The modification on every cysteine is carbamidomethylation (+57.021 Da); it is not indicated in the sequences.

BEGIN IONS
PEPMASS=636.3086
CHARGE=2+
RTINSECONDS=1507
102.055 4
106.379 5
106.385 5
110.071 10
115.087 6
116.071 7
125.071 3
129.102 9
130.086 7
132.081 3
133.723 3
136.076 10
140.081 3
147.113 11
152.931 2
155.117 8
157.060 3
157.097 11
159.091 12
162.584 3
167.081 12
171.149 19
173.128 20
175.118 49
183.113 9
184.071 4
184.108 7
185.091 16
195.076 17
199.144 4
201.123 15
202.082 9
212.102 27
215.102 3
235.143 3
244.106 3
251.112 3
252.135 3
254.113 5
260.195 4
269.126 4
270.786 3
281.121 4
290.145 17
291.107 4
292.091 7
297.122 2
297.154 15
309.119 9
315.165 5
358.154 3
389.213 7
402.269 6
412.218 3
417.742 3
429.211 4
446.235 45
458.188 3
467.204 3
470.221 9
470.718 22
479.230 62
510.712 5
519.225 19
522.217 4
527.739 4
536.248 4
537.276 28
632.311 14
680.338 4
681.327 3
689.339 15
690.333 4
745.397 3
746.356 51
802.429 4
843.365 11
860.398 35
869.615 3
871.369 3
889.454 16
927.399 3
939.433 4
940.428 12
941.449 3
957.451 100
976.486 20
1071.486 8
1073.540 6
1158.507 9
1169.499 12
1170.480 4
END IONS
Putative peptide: LSNPNGGWGVDR
ID confidence: 99%
Modifications: none
Formula: C54H82N18O18
Intensity explained: 62%
Bonds covered: 10 of 11
From protein: Ribosomal 60S subunit protein L7A (DASC09_000330, A0AAV5QD89)
Position in protein: 217-228
Precursor neutral mass: 1270.603 Da
Fragment matches: int. GV-28 129.102, int. GV 157.097, imm(W) 159.091, a2 173.128, y1 175.118, b2-18 183.113, int. SN-18 184.071, int. NP-28 184.108, b2 201.123, int. SN 202.082, int. NP 212.102, int. VD 215.102, int. GW 244.106, int. PNG 269.126, y2 290.145, b3-18 297.154, b3 315.165, y3 389.213, b4 412.218, y4-17 429.211, y4 446.235, y9-18(2+) 470.221, y9-17(2+) 470.718, y9(2+) 479.230, y10-17(2+) 527.739, y10(2+) 536.248, y5 632.311, y6 689.339, y7 746.356, y8-17 843.365, y8 860.398, y9-18 939.433, y9-17 940.428, y9 957.451, y10 1071.486

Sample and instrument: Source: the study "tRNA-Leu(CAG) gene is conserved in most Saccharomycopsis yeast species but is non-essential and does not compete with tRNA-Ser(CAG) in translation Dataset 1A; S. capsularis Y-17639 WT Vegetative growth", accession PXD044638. In terms of species, the sample is from Saccharomycopsis capsularis. The study tests whether the conserved tRNA-Leu(CAG) gene in Saccharomycopsis yeasts leads to leucine translation of CUG codons, which are normally read as serine. This dataset holds proteomics of wild-type S. capsularis grown vegetatively on YPD agar, measured as whole cell lysates or pseudo-fractions. Recorded for this sample: strain: NRRL Y-17639; genotype: wild type; material: cells; medium: YPD agar; time: vegetative growth, 3 days. Protease used: trypsin. The instrument was Q Exactive, and the fragmentation method was HCD.